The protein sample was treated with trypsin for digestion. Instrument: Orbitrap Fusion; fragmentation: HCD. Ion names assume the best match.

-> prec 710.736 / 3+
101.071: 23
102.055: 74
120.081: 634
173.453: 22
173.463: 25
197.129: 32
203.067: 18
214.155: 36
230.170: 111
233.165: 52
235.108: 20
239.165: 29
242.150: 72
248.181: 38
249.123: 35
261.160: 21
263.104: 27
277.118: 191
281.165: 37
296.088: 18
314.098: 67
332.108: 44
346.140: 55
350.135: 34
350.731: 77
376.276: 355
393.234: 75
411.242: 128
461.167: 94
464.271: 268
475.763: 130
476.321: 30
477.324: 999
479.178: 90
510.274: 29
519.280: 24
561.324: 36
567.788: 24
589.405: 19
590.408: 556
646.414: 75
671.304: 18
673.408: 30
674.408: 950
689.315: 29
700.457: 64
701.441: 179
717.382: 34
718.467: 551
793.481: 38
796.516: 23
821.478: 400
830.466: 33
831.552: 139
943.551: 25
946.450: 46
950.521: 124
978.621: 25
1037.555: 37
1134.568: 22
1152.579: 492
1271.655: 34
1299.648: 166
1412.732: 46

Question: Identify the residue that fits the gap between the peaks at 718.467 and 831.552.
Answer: Measured gap 113.085 versus residue mass 113.084: a match to leucine or isoleucine (L/I).

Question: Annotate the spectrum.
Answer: y1 (376.276) | y2 (477.324) | y2^2+ (239.165) | y3 (590.408) | y4 (718.467) | y5 (831.552) | y6 (978.621) | b1 (393.234) | b2 (464.271) | b3 (561.324) | b4 (674.408) | b5 (821.478) | b6 (950.521) | b7 (1037.555) | b8 (1152.579) | b9 (1299.648) | b10 (1412.732) | y4-18 (700.457) | y4-17 (701.441) | y4-18^2+ (350.731) | b8-18 (1134.568) | a4 (646.414) | a5 (793.481) | a9 (1271.655) | int SD (203.067) | int IQ-28 (214.155) | int IF-28 (233.165) | int DF-28 (235.108) | int IQ (242.150) | int FE-28 (249.123) | int IF (261.160) | int DF (263.104) | int FE (277.118) | int ESD-18 (314.098) | int ESD (332.108) | int SDF (350.135) | int FESD (479.178) | int PIFESD (689.315) | imm. Q (101.071) | imm. E (102.055) | imm. F (120.081) | intact tag (230.170)

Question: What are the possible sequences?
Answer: [TMT6plex]-YAPIFESDFIQITK[TMT6plex] - 0.99

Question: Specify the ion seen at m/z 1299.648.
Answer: At m/z 1299.648 the ion is b9, which denotes the first 9 residues (YAPIFESDF), charge 1+.

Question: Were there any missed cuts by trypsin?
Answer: None were missed.

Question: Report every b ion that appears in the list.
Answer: b1, b2, b3, b4, b5, b6, b7, b8, b9 and b10.

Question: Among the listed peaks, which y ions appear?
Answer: y1, y2, y3, y4, y5 and y6.